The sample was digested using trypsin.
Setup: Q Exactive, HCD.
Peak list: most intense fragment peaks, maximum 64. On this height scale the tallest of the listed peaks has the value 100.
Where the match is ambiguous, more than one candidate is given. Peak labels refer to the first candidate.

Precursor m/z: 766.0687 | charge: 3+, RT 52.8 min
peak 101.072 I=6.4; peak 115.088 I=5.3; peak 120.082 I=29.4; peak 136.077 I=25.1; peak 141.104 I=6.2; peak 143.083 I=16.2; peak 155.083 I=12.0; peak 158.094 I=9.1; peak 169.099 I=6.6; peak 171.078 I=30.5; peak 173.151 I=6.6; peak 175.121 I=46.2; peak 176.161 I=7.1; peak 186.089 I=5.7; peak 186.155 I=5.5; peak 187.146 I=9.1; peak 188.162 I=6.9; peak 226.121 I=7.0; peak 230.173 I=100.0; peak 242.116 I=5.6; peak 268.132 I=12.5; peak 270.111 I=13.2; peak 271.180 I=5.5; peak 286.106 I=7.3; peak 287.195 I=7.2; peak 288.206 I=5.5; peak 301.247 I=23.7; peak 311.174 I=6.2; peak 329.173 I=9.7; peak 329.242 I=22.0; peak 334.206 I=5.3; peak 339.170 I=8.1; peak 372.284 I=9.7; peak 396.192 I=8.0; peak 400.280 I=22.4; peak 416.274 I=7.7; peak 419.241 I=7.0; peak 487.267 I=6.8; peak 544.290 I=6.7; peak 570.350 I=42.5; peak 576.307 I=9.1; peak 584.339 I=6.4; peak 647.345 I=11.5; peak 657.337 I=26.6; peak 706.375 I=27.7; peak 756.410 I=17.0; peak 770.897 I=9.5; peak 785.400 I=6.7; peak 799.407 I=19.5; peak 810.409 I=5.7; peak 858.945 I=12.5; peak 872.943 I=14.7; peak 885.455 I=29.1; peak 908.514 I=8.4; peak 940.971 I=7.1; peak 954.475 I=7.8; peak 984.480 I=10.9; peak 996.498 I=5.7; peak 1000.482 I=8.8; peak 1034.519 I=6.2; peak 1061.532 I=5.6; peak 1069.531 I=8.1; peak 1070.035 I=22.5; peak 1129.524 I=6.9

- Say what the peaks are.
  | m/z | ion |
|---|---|
| 230.173 | cleaved tag |
| 175.121 | y1 |
| 120.082 | Imm-F |
| 885.455 | y7 |
| 706.375 | b8++ |
| 136.077 | Imm-Y |
| 301.247 | a1 |
| 329.242 | b1 |
| 799.407 | b10++ |
| 756.410 | y6 |
| 872.943 | b11++ |
| 647.345 | b4 |
| 984.480 | y14++ |
| 770.897 | b9++ |
| 158.094 | y1-NH3 |
| 576.307 | b3 |
| 1000.482 | y8 |
| 954.475 | b12++ |
| 416.274 | b2 |
| 940.971 | y13++ |
| 1129.524 | y9 |
| 584.339 | b6++ |
| 810.409 | b5 |
| 271.180 | y2-NH3 |
| 288.206 | y2 |

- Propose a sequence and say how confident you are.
  [+229.1629]-VSC[+57.0215]AYK[+229.1629]EDEGFYTIR, probability 99%

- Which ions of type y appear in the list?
  y1, y2, y6, y7, y8, y9, y13 and y14.

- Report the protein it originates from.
  Myomesin-3 (Myom3, A2ABU4, Mus musculus), residues 333 to 347.

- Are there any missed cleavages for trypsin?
  The count is 1, after K6.